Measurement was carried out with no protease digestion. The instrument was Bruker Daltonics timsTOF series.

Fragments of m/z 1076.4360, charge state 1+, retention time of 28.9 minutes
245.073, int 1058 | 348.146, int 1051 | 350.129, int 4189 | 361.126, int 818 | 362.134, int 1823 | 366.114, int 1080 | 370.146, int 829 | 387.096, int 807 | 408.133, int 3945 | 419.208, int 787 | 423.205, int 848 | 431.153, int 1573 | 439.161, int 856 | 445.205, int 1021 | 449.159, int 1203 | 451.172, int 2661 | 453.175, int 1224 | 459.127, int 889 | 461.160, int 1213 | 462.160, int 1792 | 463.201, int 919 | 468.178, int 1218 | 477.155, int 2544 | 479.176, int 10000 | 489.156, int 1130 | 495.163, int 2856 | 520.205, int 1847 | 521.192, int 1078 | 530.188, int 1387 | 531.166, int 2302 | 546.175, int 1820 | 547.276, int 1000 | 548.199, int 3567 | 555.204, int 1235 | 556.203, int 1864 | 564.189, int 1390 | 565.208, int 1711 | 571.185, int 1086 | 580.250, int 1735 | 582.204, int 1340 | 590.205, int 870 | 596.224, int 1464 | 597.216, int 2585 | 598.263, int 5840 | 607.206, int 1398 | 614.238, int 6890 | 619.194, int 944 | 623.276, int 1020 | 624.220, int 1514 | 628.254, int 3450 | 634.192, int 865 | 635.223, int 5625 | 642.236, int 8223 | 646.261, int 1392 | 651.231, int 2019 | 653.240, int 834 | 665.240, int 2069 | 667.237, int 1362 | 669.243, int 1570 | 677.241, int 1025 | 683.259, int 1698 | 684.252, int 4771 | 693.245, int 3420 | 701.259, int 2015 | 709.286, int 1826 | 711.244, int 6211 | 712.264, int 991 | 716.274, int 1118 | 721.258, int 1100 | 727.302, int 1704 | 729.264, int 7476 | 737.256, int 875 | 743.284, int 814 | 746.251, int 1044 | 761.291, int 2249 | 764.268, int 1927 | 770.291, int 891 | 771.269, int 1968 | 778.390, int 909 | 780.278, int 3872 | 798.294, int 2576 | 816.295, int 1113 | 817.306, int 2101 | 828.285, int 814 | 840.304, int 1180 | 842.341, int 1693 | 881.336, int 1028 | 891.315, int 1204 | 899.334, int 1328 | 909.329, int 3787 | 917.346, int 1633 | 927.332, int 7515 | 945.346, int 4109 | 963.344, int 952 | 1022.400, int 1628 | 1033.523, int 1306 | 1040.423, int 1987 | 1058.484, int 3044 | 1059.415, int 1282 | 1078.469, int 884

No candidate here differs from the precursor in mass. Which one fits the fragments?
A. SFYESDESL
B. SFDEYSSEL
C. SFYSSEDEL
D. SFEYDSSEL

Answer: B
Totals of matched b and y ions: 5 for A, 9 for B, 4 for C and 5 for D.

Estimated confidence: 99%
Explained peaks:
350.129	b3
408.133	int(DEY)
451.172	a4
461.160	b4-18
479.176	b4
495.163	int(DEYS)
555.204	int(FDEY)
580.250	y5-18
598.263	y5
614.238	a5
624.220	b5-18
642.236	b5
709.286	y6-18
711.244	b6-18
727.302	y6
729.264	b6
798.294	b7-18
816.295	b7
842.341	y7
917.346	a8
927.332	b8-18
945.346	b8
1059.415	prec-17